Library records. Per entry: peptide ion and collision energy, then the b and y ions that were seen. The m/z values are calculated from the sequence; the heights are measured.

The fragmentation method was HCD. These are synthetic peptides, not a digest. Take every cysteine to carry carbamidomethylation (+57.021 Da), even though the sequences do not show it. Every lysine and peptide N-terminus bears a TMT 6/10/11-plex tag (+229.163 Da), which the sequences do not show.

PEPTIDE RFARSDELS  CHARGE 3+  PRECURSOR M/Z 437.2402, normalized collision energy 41
106.050 43 y1
193.639 17 b1^2
219.134 7 y2
267.173 3 b2^2
302.692 7 b3^2
380.743 10 b4^2
386.271 10 b1
424.259 20 b5^2
481.772 100 b6^2
546.293 10 b7^2
604.377 10 b3
706.337 3 y6

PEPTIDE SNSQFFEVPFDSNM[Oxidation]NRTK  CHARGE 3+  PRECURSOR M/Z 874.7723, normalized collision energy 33
317.202 13 b1
374.237 13 y4^2
376.276 20 y1
431.245 13 b2
477.323 13 y2
518.277 13 b3
548.293 100 y7^2
646.336 40 b4
727.867 33 y10^2
777.401 13 y11^2
793.404 40 b5
940.473 13 b6
1069.515 33 b7
1168.584 27 b8

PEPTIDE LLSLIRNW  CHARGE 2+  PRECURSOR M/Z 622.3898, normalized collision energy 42
205.097 5 y1
319.140 7 y2
343.254 47 b1
456.338 33 b2
463.323 24 b6^2
475.241 8 y3
520.345 6 b7^2
543.370 100 b3
588.325 6 y4
656.454 95 b4
701.409 7 y5
769.539 36 b5
788.441 18 y6
901.525 50 y7

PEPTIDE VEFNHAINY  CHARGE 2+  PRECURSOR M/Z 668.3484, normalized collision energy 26
182.081 5 y1
296.124 9 y2
409.208 3 y3
428.729 71 b5^2
458.281 4 b2
464.248 100 b6^2
520.790 40 b7^2
577.811 39 b8^2
605.350 4 b3
719.393 36 b4
856.451 14 b5
927.489 14 b6
1040.573 5 b7

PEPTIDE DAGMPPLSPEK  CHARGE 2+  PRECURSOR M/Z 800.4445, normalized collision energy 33
345.197 23 b1
376.276 23 y1
416.234 10 b2
450.274 3 y6^2
473.256 35 b3
498.800 42 y7^2
505.318 1 y2
602.371 47 y3
604.296 100 b4
689.403 25 y4
701.349 10 b5
798.402 1 b6
802.487 6 y5
899.540 20 y6
911.486 8 b7
996.593 83 y7
998.518 11 b8
1127.633 3 y8
1184.655 4 y9
1224.613 2 b10
1255.692 6 y10

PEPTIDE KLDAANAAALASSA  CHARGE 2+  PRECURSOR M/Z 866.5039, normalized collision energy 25
177.087 1 y2
264.119 3 y3
335.156 2 y4
448.240 4 y5
519.277 2 y6
571.850 9 b7^2
587.428 1 b1
607.369 26 b8^2
642.887 93 b9^2
699.429 100 b10^2
734.948 100 b11^2
778.464 46 b12^2
815.539 6 b3
821.980 9 b13^2
886.576 1 b4
957.613 2 b5
1071.656 2 b6
1142.693 3 b7
1213.730 5 b8
1284.768 5 b9
1397.852 3 b10

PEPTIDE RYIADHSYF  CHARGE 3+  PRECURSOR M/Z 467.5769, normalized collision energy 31
166.086 11 y1
193.639 1 b1^2
329.150 4 y2
424.745 100 b5^2
493.274 48 b6^2
536.790 32 b7^2
618.322 3 b8^2
733.456 2 b4
848.483 9 b5

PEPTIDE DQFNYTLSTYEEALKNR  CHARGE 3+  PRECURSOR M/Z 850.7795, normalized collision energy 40
175.119 34 y1
289.162 8 y2
323.714 2 y3^2
345.197 55 b1
380.256 3 y4^2
415.774 18 y5^2
473.256 68 b2
480.295 15 y6^2
544.817 3 y7^2
620.324 43 b3
626.348 5 y8^2
646.420 8 y3
676.872 5 y9^2
720.388 10 y10^2
734.367 100 b4
759.504 9 y4
776.930 5 y11^2
827.454 5 y12^2
897.430 47 b5
908.986 3 y13^2
959.584 21 y6
966.007 2 y14^2
998.478 38 b6
1039.541 4 y15^2
1088.626 20 y7
1103.571 2 y16^2
1111.562 13 b7
1188.610 10 b16^2
1198.594 17 b8
1251.689 21 y8
1299.642 3 b9
1352.737 15 y9
1439.769 25 y10
1552.853 13 y11
1653.901 7 y12
1816.964 2 y13

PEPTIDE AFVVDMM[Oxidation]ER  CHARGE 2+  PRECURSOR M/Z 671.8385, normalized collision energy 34
175.119 49 y1
301.207 38 b1
304.162 7 y2
448.276 26 b2
547.344 30 b3
582.237 32 y4
646.413 20 b4
697.264 4 y5
761.440 100 b5
796.333 4 y6
892.480 19 b6
895.401 4 y7
1042.470 5 y8
1168.558 4 b8

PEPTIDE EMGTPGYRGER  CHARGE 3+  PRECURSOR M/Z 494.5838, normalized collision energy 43
175.119 100 y1
181.095 2 y3^2
259.146 3 y4^2
304.162 4 y2
340.677 6 y5^2
359.213 77 b1
361.183 39 y3
369.188 2 y6^2
417.714 41 y7^2
468.238 5 y8^2
490.253 41 b2
496.749 11 y9^2
517.284 1 y4
547.275 87 b3
561.284 4 b8^2
562.269 34 y10^2
589.795 1 b9^2
648.322 39 b4
654.316 10 b10^2
737.369 2 y6
802.397 7 b6
834.422 8 y7
992.491 3 y9
1123.531 3 y10

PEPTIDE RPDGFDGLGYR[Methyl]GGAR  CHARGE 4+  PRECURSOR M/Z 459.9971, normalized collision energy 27
175.119 1 y1
299.679 22 b3^2
360.199 2 y4
375.704 1 y7^2
459.238 6 b6^2
460.757 100 y9^2
487.748 3 b7^2
518.270 3 y10^2
554.956 2 b14^3
572.801 2 b9^2
620.315 13 y12^2